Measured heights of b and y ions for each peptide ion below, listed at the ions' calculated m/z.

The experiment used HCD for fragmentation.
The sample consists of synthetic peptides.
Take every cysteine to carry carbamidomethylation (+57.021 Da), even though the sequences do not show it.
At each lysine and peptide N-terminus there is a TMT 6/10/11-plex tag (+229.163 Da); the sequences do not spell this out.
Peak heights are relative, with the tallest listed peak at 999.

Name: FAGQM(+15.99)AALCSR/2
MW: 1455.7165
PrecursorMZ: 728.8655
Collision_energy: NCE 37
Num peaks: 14
175.119 999 y1
262.151 237 y2
377.239 999 b1
422.182 158 y3
448.276 473 b2
505.297 289 b3
535.266 131 y4
606.303 131 y5
633.356 552 b4
677.340 394 y6
851.428 131 b6
922.465 237 b7
1080.492 210 y10
1282.612 79 b10

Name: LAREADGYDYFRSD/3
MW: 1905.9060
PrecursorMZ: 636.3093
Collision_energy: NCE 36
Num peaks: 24
134.045 20 y1
221.077 60 y2
285.700 60 b3²⁺
343.254 60 b1
350.221 70 b4²⁺
377.178 40 y3
385.740 30 b5²⁺
414.291 70 b2
443.253 999 b6²⁺
471.764 60 b7²⁺
524.246 90 y4
553.296 30 b8²⁺
610.809 809 b9²⁺
687.310 420 y5
692.341 210 b10²⁺
765.875 60 b11²⁺
782.837 30 y13²⁺
802.337 170 y6
965.400 30 y7
1022.421 330 y8
1137.448 50 y9
1208.485 20 y10
1220.611 20 b9
1337.528 20 y11

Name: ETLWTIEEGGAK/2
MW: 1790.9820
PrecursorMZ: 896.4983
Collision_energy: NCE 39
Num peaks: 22
359.213 699 b1
376.276 759 y1
447.313 180 y2
460.260 999 b2
504.334 200 y3
561.356 619 y4
573.345 889 b3
690.398 340 y5
759.424 420 b4
819.441 350 y6
860.472 320 b5
932.525 190 y7
973.556 90 b6
1033.573 250 y8
1102.598 90 b7
1219.652 120 y9
1231.641 30 b8
1288.662 20 b9
1332.736 30 y10
1345.684 20 b10
1416.721 10 b11
1433.784 20 y11

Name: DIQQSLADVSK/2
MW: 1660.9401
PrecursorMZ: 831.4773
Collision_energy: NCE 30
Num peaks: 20
345.197 999 b1
376.276 407 y1
458.281 555 b2
463.308 592 y2
562.376 962 y3
586.340 518 b3
677.403 296 y4
714.398 370 b4
748.440 370 y5
801.430 296 b5
861.524 185 y6
914.514 185 b6
948.556 259 y7
985.552 148 b7
1076.615 111 y8
1100.578 370 b8
1199.647 111 b9
1204.673 111 y9
1286.679 37 b10
1317.758 74 y10

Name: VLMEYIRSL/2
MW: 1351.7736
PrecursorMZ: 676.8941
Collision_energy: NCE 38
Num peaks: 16
132.102 50 y1
219.134 160 y2
329.239 649 b1
375.235 120 y3
442.323 370 b2
488.319 60 y4
567.831 509 b7²⁺
573.363 290 b3
611.347 120 b8²⁺
651.382 330 y5
702.406 999 b4
780.425 120 y6
865.469 769 b5
911.466 340 y7
978.553 230 b6
1024.550 599 y8

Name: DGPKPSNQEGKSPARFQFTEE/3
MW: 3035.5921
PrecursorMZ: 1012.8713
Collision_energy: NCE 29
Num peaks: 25
148.060 22 y1
277.103 22 y2
345.197 999 b1
378.151 43 y3
402.219 130 b2
428.768 174 b4²⁺
499.271 22 b3
520.811 22 b6²⁺
577.832 43 b7²⁺
641.861 87 b8²⁺
706.383 217 b9²⁺
813.428 456 y12²⁺
856.529 196 b4
877.949 65 y13²⁺
913.522 152 b11²⁺
941.978 65 y14²⁺
957.038 87 b12²⁺
1091.042 239 y17²⁺
1124.537 174 y9
1211.569 109 y10
1269.671 152 y18²⁺
1318.198 43 y19²⁺
1346.708 348 y20²⁺
1411.758 87 b9
1625.849 43 y12